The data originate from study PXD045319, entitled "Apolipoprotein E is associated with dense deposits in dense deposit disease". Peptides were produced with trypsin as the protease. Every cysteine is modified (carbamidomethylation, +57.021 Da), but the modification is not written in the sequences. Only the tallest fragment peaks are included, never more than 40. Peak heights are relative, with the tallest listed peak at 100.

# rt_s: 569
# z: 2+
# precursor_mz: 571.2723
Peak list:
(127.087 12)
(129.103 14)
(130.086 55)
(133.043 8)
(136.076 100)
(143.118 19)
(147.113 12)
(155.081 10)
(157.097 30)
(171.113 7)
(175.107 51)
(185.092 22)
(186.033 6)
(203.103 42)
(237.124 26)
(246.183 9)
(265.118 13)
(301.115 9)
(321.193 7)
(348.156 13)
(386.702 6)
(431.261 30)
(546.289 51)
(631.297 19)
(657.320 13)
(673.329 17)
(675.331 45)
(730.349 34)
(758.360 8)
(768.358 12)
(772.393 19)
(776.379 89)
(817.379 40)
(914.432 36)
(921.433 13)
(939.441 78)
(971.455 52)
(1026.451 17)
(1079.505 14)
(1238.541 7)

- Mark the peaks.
  147.113 is y1 +K, 246.183 is y2 +V, 431.261 is y4 +GQ, 546.289 is y5 +N(deam), 675.331 is y6 +E, 776.379 is y7 +T, 939.441 is y8 +Y, 203.103 is b2 +TT, 129.103 is y1-H2O, 130.086 is y1-NH3, 657.320 is y6-H2O, 921.433 is y8-H2O, 185.092 is b2-H2O, 348.156 is b3-H2O, 175.107 is a2, 237.124 is int(TY-CO), 265.118 is int(TY), 301.115 is int(N(deam)GQ), 136.076 is Y immonium

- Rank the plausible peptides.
  - TTYTEN(deam)GQVK | very strong

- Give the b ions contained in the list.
  b2.